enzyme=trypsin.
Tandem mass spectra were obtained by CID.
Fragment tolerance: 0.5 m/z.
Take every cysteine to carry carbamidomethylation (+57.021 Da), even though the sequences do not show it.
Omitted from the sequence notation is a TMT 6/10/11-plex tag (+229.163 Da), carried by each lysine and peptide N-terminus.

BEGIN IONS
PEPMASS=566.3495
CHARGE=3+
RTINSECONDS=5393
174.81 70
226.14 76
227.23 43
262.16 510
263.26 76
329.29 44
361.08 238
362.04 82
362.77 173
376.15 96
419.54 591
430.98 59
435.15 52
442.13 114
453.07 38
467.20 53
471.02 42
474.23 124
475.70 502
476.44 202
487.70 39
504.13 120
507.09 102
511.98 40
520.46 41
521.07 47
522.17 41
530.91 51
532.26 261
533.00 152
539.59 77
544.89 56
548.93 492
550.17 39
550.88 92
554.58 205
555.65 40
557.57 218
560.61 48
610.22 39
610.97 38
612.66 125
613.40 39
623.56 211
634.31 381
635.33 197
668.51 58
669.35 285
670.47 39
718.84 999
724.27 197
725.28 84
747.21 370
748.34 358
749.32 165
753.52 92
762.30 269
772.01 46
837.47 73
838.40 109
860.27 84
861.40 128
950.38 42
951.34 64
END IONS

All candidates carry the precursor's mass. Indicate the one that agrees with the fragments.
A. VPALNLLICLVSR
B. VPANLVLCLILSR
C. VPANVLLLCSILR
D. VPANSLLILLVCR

Best fit: A

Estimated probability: 99%
Peak identities:
b11^2+	718.84
b6^2+	419.54
y2	262.16
b7^2+	475.70
y5	634.31
y6	747.21
b10^2+	669.35
b12^2+	762.30
b8^2+	532.26
y3	361.08
b5	724.27
y5 isotope	635.33
b5^2+	362.77
b9^2+	612.66
y4	474.23
y7	860.27
b5 isotope	725.28
y3 isotope	362.04
b6	837.47
b1	329.29
b4	610.22